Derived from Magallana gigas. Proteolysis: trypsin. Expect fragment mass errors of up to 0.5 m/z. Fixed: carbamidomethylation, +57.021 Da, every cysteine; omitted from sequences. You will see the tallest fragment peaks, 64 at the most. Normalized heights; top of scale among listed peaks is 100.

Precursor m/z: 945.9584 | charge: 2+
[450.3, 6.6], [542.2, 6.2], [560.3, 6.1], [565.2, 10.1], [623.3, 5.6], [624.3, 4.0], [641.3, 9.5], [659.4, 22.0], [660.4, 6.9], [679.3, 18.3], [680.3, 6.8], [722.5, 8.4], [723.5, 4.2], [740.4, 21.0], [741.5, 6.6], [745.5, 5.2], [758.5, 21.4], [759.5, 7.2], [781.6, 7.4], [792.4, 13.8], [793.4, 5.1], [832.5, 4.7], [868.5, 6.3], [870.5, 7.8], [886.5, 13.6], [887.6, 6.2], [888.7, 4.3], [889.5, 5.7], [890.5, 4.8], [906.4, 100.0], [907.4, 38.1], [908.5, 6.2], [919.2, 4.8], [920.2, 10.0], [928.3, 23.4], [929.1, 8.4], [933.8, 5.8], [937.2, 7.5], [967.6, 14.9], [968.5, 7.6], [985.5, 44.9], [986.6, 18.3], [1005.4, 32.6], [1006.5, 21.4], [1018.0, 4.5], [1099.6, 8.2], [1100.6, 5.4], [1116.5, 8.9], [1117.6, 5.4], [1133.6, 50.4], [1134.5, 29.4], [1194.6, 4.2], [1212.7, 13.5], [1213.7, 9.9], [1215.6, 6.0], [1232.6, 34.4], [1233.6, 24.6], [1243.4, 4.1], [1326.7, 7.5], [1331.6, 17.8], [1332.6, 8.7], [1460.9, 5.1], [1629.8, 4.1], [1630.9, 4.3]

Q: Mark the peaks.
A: 450.3 y4; 542.2 b5-H2O; 560.3 b5; 565.2 y5; 641.3 b6-H2O; 659.4 b6; 660.4 b6 isotope; 679.3 y6; 680.3 y6 isotope; 740.4 b7-H2O; 741.5 b7-H2O isotope; 758.5 b7; 759.5 b7 isotope; 781.6 y14++; 792.4 y7; 793.4 y7 isotope; 868.5 b8-H2O; 886.5 b8; 887.6 b8 isotope; 889.5 y8-NH3; 906.4 y8; 907.4 y8 isotope; 937.2 p-H2O++; 967.6 b9-H2O; 985.5 b9; 986.6 b9 isotope; 1005.4 y9; 1006.5 y9 isotope; 1099.6 b10; 1100.6 b10 isotope; 1116.5 y10-NH3; 1117.6 y10-NH3 isotope; 1133.6 y10; 1134.5 y10 isotope; 1212.7 b11; 1213.7 b11 isotope; 1215.6 y11-NH3; 1232.6 y11; 1233.6 y11 isotope; 1326.7 b12; 1331.6 y12; 1332.6 y12 isotope; 1629.8 b15; 1630.9 b15 isotope

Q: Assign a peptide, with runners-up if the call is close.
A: DLTTEVVQVNLNDGMDK 0.99

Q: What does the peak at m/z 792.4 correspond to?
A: The signal at m/z 792.4 is annotated y7: the last 7 residues (LNDGMDK), charge 1+.

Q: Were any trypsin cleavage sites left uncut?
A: There are none.

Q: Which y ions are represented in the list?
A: y4, y5, y6, y7, y8, y9, y10, y11, y12 and y14.

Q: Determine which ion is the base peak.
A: The peak at m/z 906.4 is y8: the last 8 residues (NLNDGMDK), charge 1+.